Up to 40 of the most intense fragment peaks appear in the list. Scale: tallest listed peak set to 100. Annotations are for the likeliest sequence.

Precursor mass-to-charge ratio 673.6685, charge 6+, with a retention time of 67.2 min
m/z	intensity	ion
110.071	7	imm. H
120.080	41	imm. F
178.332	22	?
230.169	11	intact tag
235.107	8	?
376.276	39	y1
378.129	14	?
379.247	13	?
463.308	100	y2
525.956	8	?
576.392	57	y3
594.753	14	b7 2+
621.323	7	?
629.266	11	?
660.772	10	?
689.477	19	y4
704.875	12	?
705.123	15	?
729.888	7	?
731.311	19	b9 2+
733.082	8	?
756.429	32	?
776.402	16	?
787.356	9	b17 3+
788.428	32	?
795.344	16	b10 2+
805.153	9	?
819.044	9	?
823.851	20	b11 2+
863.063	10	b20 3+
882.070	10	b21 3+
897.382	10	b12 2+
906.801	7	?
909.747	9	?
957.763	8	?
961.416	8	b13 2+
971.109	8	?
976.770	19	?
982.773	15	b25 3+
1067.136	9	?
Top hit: [TMT6plex]-KEC[Carbamidomethyl]EHC[Carbamidomethyl]DC[Carbamidomethyl]LQGFQLTHSLGGGTGSGMGTLLISK[TMT6plex]
Confidence: 85%
Not ruled out: K[TMT6plex]EC[Carbamidomethyl]EHC[Carbamidomethyl]DC[Carbamidomethyl]LQGFQLTHSLGGGTGSGMGTLLISK[TMT6plex] (5%)
Positional isomers that this scan does not fully resolve.
Error: -0.2 ppm; Cleavages seen: 14 of 32; Order not fixed by the main ion series: K1-D7, C8-L9, L14-S17, L18-G20, T22-G25, M26-L29

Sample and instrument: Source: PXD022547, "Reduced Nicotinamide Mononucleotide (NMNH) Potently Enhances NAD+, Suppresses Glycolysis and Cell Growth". Origin (species): Homo sapiens. The study tests whether reduced nicotinamide mononucleotide (NMNH) raises NAD+ and NADH more strongly than NMN and how it affects glycolysis, the TCA cycle and cell growth. Proteomics of human cultured cells treated with NMNH or control used TMT sixplex labelling, so each run holds a mix of conditions, apparently split into HPLC fractions. Recorded for this sample: material: cultured cells. Protease for the digest: trypsin. Note that the data were acquired on Orbitrap Fusion Lumos with HCD fragmentation.